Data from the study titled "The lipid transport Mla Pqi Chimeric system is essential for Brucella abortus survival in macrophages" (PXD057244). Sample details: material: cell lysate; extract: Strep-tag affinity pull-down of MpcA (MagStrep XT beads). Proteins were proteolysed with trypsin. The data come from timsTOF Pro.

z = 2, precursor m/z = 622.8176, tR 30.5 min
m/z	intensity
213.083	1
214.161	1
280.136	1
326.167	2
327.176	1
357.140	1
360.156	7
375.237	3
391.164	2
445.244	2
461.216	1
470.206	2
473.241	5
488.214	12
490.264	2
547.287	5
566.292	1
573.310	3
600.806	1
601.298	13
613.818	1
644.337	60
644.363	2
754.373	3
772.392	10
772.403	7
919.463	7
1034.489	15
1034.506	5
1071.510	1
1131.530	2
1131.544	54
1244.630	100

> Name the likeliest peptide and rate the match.
1. LPDFQPGDTVR - near certain, 99%

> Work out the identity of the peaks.
375.237 (y3), 490.264 (y4), 547.287 (y5), 644.337 (y6), 772.392 (y7), 919.463 (y8), 1034.489 (y9), 1131.544 (y10), 326.167 (b3), 473.241 (b4), 601.298 (b5), 445.244 (a4), 613.818 (precursor-18^2), 1244.630 (precursor), 360.156 (PDF internal), 391.164 (DFQ internal), 488.214 (PDFQ internal)

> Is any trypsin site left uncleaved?
None.

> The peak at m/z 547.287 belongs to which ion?
The signal at m/z 547.287 corresponds to y5, namely the last 5 residues (GDTVR), charge 1+.